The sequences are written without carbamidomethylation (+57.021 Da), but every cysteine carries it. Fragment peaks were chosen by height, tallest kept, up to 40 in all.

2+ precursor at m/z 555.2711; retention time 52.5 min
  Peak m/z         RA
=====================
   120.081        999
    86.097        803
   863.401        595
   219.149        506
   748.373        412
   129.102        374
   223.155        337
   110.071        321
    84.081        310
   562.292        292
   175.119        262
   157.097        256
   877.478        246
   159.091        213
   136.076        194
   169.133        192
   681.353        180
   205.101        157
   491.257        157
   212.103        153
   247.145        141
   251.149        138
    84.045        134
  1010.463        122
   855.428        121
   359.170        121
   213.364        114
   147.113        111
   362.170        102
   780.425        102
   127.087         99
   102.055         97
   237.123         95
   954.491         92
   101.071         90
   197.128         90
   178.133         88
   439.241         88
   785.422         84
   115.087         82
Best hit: VFDWAQTSR
Confidence in the match: 0.99
Modified residues: none | Monoisotopic mass: 1108.5302 Da | Precursor error: -2.3 ppm | Bond coverage: 6 of 8 | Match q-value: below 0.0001 | Source protein: AAA+ ATPase domain-containing protein (DPMN_129490, A0A9D4JYB0) | Protein positions: 390-398 | Order not shown by the fragments: Q6-S8
Assigned peaks: imm(F) (120.08), y7 (863.40), a2 (219.15), y6 (748.37), y5 (562.29), y1 (175.12), imm(W) (159.09), y4 (491.26), b2 (247.15), imm(Q-NH3) (84.05), y8 (1010.46), b3 (362.17), imm(Q) (101.07)

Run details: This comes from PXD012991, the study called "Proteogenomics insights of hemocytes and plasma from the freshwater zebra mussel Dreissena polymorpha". The sample derives from Dreissena polymorpha. The peptides result from digestion with trypsin. The experiment used Q Exactive as its mass spectrometer.